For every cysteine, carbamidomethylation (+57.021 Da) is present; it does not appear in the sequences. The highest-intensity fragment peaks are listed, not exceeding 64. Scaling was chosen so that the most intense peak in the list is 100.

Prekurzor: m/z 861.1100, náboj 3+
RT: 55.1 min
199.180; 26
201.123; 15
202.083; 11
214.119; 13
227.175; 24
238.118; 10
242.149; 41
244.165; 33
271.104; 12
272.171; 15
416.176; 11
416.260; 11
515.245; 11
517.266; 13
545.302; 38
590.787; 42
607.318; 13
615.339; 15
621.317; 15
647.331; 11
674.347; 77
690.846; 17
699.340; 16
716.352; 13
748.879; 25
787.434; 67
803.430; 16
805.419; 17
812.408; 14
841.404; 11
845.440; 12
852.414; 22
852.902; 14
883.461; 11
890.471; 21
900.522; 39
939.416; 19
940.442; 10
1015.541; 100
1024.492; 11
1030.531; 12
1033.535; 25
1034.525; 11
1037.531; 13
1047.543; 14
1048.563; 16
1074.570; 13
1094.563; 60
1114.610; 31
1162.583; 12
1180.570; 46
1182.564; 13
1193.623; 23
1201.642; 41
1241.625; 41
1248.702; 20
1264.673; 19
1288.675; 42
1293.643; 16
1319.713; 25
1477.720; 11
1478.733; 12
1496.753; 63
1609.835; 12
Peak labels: 199.180 int(LI-CO), 201.123 int(VT), 227.175 int(LI), 242.149 b2, 416.260 y3, 517.266 b9++, 545.302 y4, 590.787 b10++, 607.318 b5, 647.331 b11++, 674.347 y5, 690.846 b12++, 787.434 y6, 803.430 b7, 841.404 b15++, 900.522 y7, 1015.541 y8, 1033.535 b9, 1047.543 y18-H2O++, 1114.610 y9, 1180.570 b10, 1201.642 y10, 1288.675 y11, 1293.643 b11
Putative peptide: IQVEHPVTEM[Oxidation]ISSVDLIEEQIR - 99%
Chemical formula: C111H185N29O39S
Calculated monoisotopic mass: 2580.3105 Da
Mass error: -0.9 ppm
Cleavages seen: 14 of 21
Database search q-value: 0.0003
Stretches of unproven order: I1-Q2, V3-H5, P6-V7, T8-E9, Q20-R22

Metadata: The proteins were cleaved with trypsin. Measured on Q Exactive HF.